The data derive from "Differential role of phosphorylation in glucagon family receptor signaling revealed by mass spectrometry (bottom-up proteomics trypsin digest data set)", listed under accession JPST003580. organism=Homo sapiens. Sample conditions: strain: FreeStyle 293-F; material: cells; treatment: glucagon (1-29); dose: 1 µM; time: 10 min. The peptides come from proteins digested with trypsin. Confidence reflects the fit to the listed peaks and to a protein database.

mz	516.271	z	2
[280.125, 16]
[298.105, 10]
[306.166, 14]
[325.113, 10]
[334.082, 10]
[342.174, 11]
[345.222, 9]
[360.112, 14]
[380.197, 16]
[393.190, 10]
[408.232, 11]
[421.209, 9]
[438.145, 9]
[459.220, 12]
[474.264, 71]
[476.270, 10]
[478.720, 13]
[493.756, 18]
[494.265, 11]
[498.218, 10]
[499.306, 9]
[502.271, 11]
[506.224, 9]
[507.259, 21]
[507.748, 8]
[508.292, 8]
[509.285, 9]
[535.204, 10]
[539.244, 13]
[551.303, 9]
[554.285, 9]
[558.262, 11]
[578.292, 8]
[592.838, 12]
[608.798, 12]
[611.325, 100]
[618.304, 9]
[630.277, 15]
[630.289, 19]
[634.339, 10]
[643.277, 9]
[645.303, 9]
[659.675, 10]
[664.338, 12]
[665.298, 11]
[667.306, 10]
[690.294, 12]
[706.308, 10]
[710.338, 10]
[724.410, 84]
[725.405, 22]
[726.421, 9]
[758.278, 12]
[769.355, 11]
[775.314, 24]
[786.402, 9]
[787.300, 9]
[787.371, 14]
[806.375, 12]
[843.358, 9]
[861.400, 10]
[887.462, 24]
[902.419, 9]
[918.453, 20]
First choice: (cam)-SYIHEVAR (likely, 70%)
Assignments: 280.125 [a2+], 306.166 [y5++], 345.222 [y3+], 421.209 [b3+], 474.264 [y4+], 507.259 [prec-H2O++], 507.748 [prec-NH3++], 558.262 [b4+], 611.325 [y5+], 724.410 [y6+], 887.462 [y7+]